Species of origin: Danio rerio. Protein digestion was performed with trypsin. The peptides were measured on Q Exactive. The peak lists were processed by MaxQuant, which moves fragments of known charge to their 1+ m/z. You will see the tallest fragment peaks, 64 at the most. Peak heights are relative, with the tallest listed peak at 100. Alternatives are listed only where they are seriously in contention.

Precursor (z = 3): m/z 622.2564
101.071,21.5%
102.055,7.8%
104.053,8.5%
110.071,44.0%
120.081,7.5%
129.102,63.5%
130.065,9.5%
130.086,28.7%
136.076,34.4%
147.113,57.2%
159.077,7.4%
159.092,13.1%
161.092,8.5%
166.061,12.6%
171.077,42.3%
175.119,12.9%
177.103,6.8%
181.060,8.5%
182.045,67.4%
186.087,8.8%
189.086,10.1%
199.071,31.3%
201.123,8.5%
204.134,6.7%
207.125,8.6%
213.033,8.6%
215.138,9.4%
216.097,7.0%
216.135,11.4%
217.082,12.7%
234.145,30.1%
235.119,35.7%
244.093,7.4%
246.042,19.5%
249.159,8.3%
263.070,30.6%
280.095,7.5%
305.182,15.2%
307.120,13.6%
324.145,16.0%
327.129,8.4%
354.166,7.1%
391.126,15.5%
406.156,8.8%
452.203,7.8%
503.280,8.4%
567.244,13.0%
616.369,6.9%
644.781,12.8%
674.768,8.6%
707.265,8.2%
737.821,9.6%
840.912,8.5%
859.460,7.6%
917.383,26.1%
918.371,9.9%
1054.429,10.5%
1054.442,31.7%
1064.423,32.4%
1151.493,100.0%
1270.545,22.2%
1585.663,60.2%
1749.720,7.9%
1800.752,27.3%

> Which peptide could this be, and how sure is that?
DM[Oxidation]QWHPHGC[Carbamidomethyl]YTMASK
ID confidence: 99%

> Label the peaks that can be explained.
y10+ = 1151.493, y1-H2O+ = 129.102, y13-NH3+ = 1585.663, y1+ = 147.113, immonium H = 110.071, HP internal = 235.119, immonium Y = 136.076, y9+ = 1054.442, b2-CH4SO+ = 199.071, b2+ = 263.070, y2+ = 234.145, y1-NH3+ = 130.086, y8+ = 917.383, y11-H2O+ = 1270.545, immonium Q = 101.071, WH internal = 324.145, b3+ = 391.126, y3+ = 305.182, immonium W = 159.092, y10-H2O++ = 567.244, y11++ = 644.781, y2-H2O+ = 216.135, y12++ = 737.821, HP-CO internal = 207.125, immonium M = 104.053, b3-CH4SO+ = 327.129, y14+ = 1749.720, QWH internal = 452.203, AS internal = 159.077

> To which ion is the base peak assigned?
The m/z 1151.493 peak is y10+, meaning the last 10 residues (PHGCYTMASK), charge 1+.

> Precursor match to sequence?
The error is -0.9 ppm relative to the theoretical m/z of 622.2570.

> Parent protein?
Beta-crystallin B1 (crybb1l1, E7F8M1), residues 205 to 219.